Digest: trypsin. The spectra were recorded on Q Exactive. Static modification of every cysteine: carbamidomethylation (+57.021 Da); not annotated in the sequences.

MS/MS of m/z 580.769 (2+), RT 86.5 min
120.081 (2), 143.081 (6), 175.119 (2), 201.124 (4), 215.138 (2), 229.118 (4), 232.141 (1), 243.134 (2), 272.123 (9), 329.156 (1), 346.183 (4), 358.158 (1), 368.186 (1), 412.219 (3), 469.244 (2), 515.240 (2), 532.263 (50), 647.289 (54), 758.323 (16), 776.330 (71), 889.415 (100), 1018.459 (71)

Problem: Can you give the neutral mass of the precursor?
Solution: With 1.00728 as the proton mass, (m/z − 1.00728) × 2 = 1159.523 Da.

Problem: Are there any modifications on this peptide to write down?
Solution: Yes, the peptide has carbamylation on the N-terminus.

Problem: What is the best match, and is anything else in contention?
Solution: {"(carb)-VELEDWNGR": 0.90}

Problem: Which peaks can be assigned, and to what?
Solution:
b1: 143.081
y1: 175.119
internal EL-CO: 215.138
y2: 232.141
internal EL: 243.134
b2: 272.123
y3-NH3: 329.156
y3: 346.183
internal LED: 358.158
y4-NH3: 515.240
y4: 532.263
y5: 647.289
y6-H2O: 758.323
y6: 776.330
y7: 889.415
y8: 1018.459